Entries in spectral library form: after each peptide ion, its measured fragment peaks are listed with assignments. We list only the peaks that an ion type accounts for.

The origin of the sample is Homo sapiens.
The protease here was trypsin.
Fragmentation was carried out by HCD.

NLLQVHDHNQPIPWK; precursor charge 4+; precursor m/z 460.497
430.245	100.0 y3
200.140	44.5 a2
284.139	41.2 internal PW
256.144	24.2 internal PW-CO
640.383	18.7 y5
333.192	18.2 y2
242.150	15.8 internal LQ
147.113	10.5 y1
110.072	10.5 imm H
129.103	9.5 y1-H2O
228.134	7.5 b2
636.317	7.5 y10 2+
159.092	7.5 imm W
130.087	7.3 y1-NH3
685.849	7.1 y11 2+
537.948	7.0 y13 3+
412.233	5.5 y3-H2O
237.135	5.4 internal VH
Confidence: 0.99